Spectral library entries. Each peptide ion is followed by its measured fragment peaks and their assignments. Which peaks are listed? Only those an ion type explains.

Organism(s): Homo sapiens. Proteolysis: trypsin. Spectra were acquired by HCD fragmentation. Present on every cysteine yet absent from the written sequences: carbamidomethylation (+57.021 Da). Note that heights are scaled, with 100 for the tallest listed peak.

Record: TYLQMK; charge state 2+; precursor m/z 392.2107
{129.103, 7} y1-18, {130.087, 3} y1-17, {136.077, 15} imm(Y), {147.114, 7} y1, {237.125, 100} a2, {242.152, 19} LQ internal, {249.162, 4} YL-28 internal, {260.145, 3} y2-18, {265.120, 9} b2, {277.156, 2} YL internal,
{278.156, 29} y2, {373.193, 4} LQM internal, {388.204, 8} y3-18, {389.188, 12} y3-17, {405.219, 5} YLQ internal, {406.215, 9} y3, {519.301, 65} y4, {682.364, 20} y5
Certainty: secure, 99%

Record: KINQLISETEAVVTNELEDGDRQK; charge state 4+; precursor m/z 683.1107
{102.056, 36} imm(E), {129.103, 88} y1-18, {143.119, 22} AV-28 internal, {147.114, 14} y1, {171.114, 18} AV internal, {189.088, 16} SE-28 internal, {201.125, 27} IS internal, {217.083, 23} SE internal, {231.098, 23} ET internal, {356.195, 16} INQ internal,
{484.292, 22} b4, {569.810, 15} b10-18(2+), {597.378, 57} b5, {602.288, 21} y10(2+), {603.326, 35} y5, {652.811, 67} y11(2+), {678.859, 14} prec-17(4+), {702.347, 100} y12(2+), {710.464, 57} b6, {718.357, 28} y6,
{751.880, 59} y13(2+), {787.400, 91} y14(2+), {847.397, 32} y7, {851.920, 41} y15(2+), {902.455, 47} y16(2+), {926.538, 24} b8, {960.482, 22} y8, {1009.583, 14} b9-18, {1010.474, 25} y18(2+), {1203.556, 13} y10,
{1227.662, 15} b11, {1304.620, 29} y11
Certainty: secure, 99%